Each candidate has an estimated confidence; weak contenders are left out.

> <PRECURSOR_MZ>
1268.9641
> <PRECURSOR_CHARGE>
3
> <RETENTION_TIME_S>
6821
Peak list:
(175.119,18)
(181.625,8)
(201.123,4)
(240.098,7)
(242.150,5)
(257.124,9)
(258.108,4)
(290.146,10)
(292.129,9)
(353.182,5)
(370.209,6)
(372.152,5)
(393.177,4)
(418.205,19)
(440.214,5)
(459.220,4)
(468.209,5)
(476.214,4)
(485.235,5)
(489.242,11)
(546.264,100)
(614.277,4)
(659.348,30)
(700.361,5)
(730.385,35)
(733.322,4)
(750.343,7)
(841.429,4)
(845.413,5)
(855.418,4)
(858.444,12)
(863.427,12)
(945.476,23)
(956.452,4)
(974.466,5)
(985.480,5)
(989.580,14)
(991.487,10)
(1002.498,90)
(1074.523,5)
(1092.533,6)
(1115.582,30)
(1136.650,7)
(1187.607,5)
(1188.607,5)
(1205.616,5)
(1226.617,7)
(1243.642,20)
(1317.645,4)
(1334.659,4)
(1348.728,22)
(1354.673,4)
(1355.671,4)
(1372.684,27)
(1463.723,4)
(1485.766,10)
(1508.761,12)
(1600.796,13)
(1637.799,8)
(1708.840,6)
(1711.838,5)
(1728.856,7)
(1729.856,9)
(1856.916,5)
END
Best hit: YQTTQQLQTLEQQSASLQQDIEQLGSQAIGAQDR (99%)
PTMs: none
Molecular formula: C158H258N48O61
Share of listed intensity explained: 85%
Bonds covered: 25 of 33
Order taken from the database: Y1-Q2, T4-Q6, Q12-L17
Ion assignments:
mz,ion
175.119,y1
201.123,internal SL
240.098,internal EQ-H2O
242.150,internal QL
257.124,internal QQ
258.108,internal EQ
290.146,y2
292.129,b2
370.209,internal QQL
372.152,internal QQD
393.177,b3
418.205,y3
459.220,internal QTTQ
476.214,b4-H2O
485.235,internal LQQD
489.242,y4
546.264,y5
659.348,y6
730.385,y7
733.322,b6-NH3
750.343,b6
845.413,b7-H2O
858.444,y8
863.427,b7
945.476,y9
974.466,b8-NH3
985.480,y10-NH3
991.487,b8
1002.498,y10
1074.523,b9-H2O
1092.533,b9
1115.582,y11
1187.607,b10-H2O
1188.607,b10-H2O M+1
1205.616,b10
1226.617,y12-NH3
1243.642,y12
1317.645,b11-NH3
1334.659,b11
1354.673,y13-H2O
1355.671,y13-H2O M+1
1372.684,y13
1485.766,y14
1600.796,y15
1711.838,y16-NH3
1728.856,y16
1729.856,y16 M+1
1856.916,y17

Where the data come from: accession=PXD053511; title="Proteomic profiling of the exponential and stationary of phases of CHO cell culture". This one is from Cricetulus griseus. Conditions of this sample: strain: CHO-K1GS (non-antibody producing); material: cell pellet; medium: CD FortiCHO with 4 mM L-glutamine; treatment: cycloheximide before harvest; dose: 100 µg/ml for 5 min; time: 96 h (exponential phase). The protein sample was treated with trypsin for digestion. Spectra were acquired by HCD fragmentation; the instrument was Orbitrap Eclipse.